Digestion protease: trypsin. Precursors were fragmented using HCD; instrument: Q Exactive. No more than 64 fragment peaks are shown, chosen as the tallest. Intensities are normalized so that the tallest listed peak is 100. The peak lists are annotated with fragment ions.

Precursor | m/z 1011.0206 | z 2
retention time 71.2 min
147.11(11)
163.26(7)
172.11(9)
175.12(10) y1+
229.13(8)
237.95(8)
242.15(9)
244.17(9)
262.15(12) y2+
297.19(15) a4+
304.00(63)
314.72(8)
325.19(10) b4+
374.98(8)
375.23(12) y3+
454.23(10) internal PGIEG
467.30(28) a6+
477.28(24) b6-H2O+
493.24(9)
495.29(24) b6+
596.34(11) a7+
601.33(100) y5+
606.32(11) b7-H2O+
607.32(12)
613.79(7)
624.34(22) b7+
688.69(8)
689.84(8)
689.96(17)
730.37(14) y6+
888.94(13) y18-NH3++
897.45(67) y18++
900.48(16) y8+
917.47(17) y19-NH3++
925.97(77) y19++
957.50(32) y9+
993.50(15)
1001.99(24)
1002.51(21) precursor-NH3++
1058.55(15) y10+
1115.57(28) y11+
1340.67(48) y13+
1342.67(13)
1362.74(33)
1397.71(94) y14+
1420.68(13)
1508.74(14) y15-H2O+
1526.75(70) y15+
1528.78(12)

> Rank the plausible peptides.
GLGPGIEGPQGTGGLEPELSR, 0.99

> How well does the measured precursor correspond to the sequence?
Referenced to the computed m/z of 1011.0185, the error is +2.0 ppm.